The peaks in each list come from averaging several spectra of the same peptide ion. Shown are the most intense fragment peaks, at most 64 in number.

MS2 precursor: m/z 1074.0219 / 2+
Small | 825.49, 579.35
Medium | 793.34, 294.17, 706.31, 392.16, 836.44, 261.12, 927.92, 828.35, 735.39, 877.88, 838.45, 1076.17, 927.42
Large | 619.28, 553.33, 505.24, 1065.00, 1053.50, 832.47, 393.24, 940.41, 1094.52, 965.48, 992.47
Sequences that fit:
* YPMLNSSFIEETNEVVFK: firm, 99%
Monoisotopic mass: 2146.0293 Da; Cleavages seen: 14 of 17
Fragment ions: 261.12 = b2+, 294.17 = y2+, 392.16 = b3+, 393.24 = y3+, 505.24 = b4+, 619.28 = b5+, 706.31 = b6+, 735.39 = y6+, 793.34 = b7+, 836.44 = y7+, 940.41 = b8+, 965.48 = y8+, 992.47 = y17++, 1053.50 = b9+, 1065.00 = prec-H2O++, 1094.52 = y9+

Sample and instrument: The biological source of the sample is Zea mays. Ion dissociation was performed by CID.